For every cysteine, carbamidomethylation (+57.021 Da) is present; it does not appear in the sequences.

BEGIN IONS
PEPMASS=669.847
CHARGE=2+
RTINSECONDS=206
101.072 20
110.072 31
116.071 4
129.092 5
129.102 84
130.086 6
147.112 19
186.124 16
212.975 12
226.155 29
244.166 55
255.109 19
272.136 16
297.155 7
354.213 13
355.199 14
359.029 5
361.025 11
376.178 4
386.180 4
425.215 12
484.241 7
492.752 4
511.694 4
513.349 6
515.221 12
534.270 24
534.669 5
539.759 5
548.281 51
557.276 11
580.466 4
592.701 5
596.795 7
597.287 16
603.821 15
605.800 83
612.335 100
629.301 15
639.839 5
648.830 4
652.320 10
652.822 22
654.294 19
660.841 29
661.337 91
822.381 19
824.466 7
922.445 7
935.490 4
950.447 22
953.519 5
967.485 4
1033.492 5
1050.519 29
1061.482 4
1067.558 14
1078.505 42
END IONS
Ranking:
* DRNERPAQQPK (very high, 99%)
Formula: C54H91N21O19
Theoretical neutral mass: 1337.6800 Da
Bond coverage: 7 of 10
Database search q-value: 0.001
Neutral mass: 1337.679 Da
Order not fixed by the main ion series: R5-Q8
Fragment assignments: 101.072: immonium Q, 129.102: y1-18, 130.086: y1-17, 147.112: y1, 226.155: y2-18, 244.166: y2, 255.109: b2-17, 272.136: b2, 297.155: PAQ internal, 354.213: y3-18, 355.199: y3-17, 376.178: b6-17^2+, 386.180: b3, 425.215: PAQQ internal, 484.241: b8^2+, 515.221: b4, 539.759: b9-17^2+, 596.795: b10^2+, 603.821: y10-17^2+, 612.335: y10^2+, 654.294: b5-17, 660.841: p-18^2+, 661.337: p-17^2+, 822.381: b7-17, 824.466: y7, 950.447: b8-17, 953.519: y8, 1067.558: y9, 1078.505: b9-17

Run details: Species of origin: Hyphomicrobium sp. MC8b. Conditions of this sample: strain: MC8b; material: cells; medium: mineral minimal medium; time: exponential phase; genome: PRJEB40967. Digestion of the proteins employed trypsin. Recorded on Q Exactive HF.